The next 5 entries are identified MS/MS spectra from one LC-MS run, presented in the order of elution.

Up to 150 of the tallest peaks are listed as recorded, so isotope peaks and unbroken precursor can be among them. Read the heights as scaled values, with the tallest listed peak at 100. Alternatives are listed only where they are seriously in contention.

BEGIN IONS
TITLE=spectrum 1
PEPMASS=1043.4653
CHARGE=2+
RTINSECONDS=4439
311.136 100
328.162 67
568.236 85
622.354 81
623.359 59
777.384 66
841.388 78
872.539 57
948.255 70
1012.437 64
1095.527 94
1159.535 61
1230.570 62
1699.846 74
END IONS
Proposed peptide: QAQQEAEAAFGNGAVYM[Oxidation]ER
Estimated confidence: highly likely
Alternative assignments: none close
Assigned peaks:
- 841.39: y7
- 1012.44: y9
- 1159.54: y10
- 1230.57: y11
- 328.16: b3
- 1095.53: y10-CH4SO
- 311.14: b3-NH3
- 568.24: b5-NH3

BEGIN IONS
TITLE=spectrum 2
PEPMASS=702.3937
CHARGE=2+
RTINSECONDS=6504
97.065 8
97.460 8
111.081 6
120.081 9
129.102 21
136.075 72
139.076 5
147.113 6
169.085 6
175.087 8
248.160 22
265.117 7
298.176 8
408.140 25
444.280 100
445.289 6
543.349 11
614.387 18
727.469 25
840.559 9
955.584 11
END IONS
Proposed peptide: GVYEDLLAVPVTK
Estimated confidence: almost certain
Alternative assignments: none close
Assigned peaks:
- 147.11: y1
- 248.16: y2
- 444.28: y4
- 543.35: y5
- 614.39: y6
- 727.47: y7
- 840.56: y8
- 955.58: y9
- 129.10: a2
- 298.18: int PVT
- 408.14: int YED
- 136.08: imm(Y)

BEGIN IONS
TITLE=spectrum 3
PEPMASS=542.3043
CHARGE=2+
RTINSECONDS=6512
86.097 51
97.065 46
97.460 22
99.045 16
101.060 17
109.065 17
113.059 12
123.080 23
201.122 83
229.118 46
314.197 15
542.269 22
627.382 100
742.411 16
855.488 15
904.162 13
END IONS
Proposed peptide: DLLDPELLR
Estimated confidence: highly likely
Alternative assignments: none close
Assigned peaks:
- 627.38: y5
- 314.20: y5^2
- 742.41: y6
- 855.49: y7
- 229.12: b2
- 201.12: a2
- 86.10: imm(L/I)

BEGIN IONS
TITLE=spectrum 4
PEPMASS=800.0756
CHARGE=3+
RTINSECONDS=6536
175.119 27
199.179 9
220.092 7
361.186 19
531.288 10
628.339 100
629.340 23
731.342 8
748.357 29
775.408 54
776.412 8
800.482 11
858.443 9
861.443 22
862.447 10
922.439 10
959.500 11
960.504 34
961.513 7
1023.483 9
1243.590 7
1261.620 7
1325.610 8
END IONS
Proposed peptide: KDLYNNIVLSGGTTM[Oxidation]FPGIADR
Estimated confidence: almost certain
Alternative assignments: none close
Assigned peaks:
- 175.12: y1
- 361.19: y3
- 531.29: y5
- 628.34: y6
- 775.41: y7
- 922.44: y8
- 1023.48: y9
- 1325.61: y13
- 748.36: b6
- 861.44: b7
- 960.50: b8
- 858.44: y8-CH4SO
- 1261.62: y13-CH4SO
- 731.34: b6-NH3
- 629.34: y6 13C
- 776.41: y7 13C
- 862.45: b7 13C
- 961.51: b8 13C

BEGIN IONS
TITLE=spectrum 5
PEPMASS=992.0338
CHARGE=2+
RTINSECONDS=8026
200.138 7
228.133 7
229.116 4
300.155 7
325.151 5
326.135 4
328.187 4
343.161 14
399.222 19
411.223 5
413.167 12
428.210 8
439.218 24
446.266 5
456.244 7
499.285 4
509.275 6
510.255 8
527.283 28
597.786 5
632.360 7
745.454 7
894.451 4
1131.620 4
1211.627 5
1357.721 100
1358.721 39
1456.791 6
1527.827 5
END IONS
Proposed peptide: QVDLAVPEGESILSVALDK
Estimated confidence: almost certain
Alternative assignments: none close
Assigned peaks:
- 446.27: y4
- 632.36: y6
- 745.45: y7
- 1131.62: y11
- 1357.72: y13
- 1456.79: y14
- 1527.83: y15
- 228.13: b2
- 343.16: b3
- 456.24: b4
- 527.28: b5
- 325.15: b3-H2O
- 326.14: b3-NH3
- 439.22: b4-NH3
- 509.28: b5-H2O
- 510.26: b5-NH3
- 200.14: a2
- 499.29: a5
- 229.12: int DL
- 300.16: int DLA
- 328.19: int VDL
- 399.22: int VDLA
- 413.17: int PEGE
- 1358.72: y13 13C

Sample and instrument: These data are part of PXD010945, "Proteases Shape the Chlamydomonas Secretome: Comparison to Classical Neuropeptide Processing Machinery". The biological source of the sample is Chlamydomonas reinhardtii. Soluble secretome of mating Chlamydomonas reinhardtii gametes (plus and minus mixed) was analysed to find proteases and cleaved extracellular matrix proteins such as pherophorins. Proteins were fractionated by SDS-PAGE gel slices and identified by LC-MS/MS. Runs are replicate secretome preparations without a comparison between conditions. Soluble mating secretome separated by SDS-PAGE, gel slices in-gel digested with trypsin; nanoUPLC C18 reversed-phase, 3-35% acetonitrile gradient, Orbitrap Fusion DDA; Mascot search. Enzyme used for proteolysis: trypsin. What were the spectra measured on? Orbitrap Fusion.